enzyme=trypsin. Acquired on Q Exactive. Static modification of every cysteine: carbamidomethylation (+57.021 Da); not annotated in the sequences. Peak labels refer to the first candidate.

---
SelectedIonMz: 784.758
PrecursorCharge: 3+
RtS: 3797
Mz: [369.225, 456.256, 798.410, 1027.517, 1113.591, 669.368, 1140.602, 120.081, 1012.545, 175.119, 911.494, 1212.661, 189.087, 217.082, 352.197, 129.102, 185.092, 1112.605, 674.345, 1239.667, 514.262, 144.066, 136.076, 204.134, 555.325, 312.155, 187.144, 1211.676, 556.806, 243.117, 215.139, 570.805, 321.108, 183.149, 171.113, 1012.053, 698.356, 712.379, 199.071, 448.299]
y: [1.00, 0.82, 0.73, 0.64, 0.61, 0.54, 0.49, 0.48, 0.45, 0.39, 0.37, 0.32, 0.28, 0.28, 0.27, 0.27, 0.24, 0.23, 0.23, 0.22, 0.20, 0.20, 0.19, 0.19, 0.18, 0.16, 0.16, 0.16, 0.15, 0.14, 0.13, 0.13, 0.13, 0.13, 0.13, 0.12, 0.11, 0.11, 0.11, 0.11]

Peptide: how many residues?
It contains 22 residues.

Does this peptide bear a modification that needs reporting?
No, none to report.

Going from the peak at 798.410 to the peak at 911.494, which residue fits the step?
A gap of 113.084 fits leucine or isoleucine (L/I), residue mass 113.084.

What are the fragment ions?
GI internal at 171.113, y1 at 175.119, SP internal at 185.092, TL-28 internal at 187.144, a2 at 189.087, b2-18 at 199.071, TL internal at 215.139, b2 at 217.082, b3-18 at 312.155, y3-17 at 352.197, y3 at 369.225, y4 at 456.256, b10^2 at 514.262, y5 at 555.325, b11^2 at 570.805, y6 at 669.368, b6 at 674.345, b14-18^2 at 712.379, y7 at 798.410, y8 at 911.494, y19^2 at 1012.053, y9 at 1012.545, b10 at 1027.517, a11 at 1112.605, y10 at 1113.591, b11 at 1140.602, a12 at 1211.676, y11 at 1212.661, b12 at 1239.667

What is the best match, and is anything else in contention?
DTLTSRPAQGIVTTLENVSPPR 0.99

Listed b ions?
b2, b6, b10, b11 and b12.

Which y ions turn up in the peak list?
y1, y3, y4, y5, y6, y7, y8, y9, y10, y11 and y19.

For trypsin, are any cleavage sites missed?
Zero.

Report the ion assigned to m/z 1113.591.
That peak, m/z 1113.591, is y10: the last 10 residues (TTLENVSPPR), charge 1+.